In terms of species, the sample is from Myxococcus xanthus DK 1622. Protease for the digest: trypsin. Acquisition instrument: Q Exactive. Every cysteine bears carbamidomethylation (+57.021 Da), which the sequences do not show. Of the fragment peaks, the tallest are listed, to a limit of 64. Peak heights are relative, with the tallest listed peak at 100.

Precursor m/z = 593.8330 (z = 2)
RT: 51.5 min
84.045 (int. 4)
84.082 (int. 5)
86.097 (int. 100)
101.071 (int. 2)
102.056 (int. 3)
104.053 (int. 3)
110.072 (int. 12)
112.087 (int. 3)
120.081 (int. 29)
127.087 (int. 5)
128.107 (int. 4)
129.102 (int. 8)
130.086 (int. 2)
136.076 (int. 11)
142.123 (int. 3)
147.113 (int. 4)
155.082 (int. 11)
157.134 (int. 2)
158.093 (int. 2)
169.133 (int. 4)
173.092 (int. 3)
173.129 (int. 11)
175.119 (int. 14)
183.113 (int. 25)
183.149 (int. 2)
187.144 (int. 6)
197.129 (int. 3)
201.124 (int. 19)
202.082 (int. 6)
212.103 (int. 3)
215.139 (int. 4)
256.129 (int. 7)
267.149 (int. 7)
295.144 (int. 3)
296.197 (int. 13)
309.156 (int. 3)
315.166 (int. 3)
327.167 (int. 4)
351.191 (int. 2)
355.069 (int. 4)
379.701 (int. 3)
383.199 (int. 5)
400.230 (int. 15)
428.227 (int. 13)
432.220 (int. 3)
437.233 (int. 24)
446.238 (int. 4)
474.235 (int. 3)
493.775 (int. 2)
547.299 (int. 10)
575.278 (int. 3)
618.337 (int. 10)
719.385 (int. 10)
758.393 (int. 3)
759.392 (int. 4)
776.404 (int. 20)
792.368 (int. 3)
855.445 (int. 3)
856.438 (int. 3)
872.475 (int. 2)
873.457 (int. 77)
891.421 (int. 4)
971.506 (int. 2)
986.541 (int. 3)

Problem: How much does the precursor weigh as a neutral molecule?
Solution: It is 1185.651 Da, since (m/z − 1.00728) × 2 gives that value.

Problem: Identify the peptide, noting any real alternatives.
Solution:
  VTIPGTAFPQR [confident, 99%]

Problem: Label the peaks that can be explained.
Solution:
  84.045 imm Q-NH3
  86.097 imm L/I
  101.071 imm Q
  112.087 imm R-NH3
  120.081 imm F
  127.087 internal PG-CO
  155.082 internal PG
  158.093 y1-NH3
  173.092 internal TA
  173.129 a2
  175.119 y1
  183.113 b2-H2O
  187.144 internal TI-CO
  197.129 internal TI-H2O
  201.124 b2
  215.139 internal TI
  256.129 internal PGT
  296.197 b3-H2O
  327.167 internal PGTA
  351.191 y6-H2O(2+)
  379.701 y7-H2O(2+)
  400.230 y3
  428.227 y8-H2O(2+)
  437.233 y8(2+)
  474.235 internal PGTAF
  493.775 y9(2+)
  547.299 y4
  618.337 y5
  719.385 y6
  758.393 y7-H2O
  776.404 y7
  855.445 y8-H2O
  856.438 y8-NH3
  873.457 y8
  986.541 y9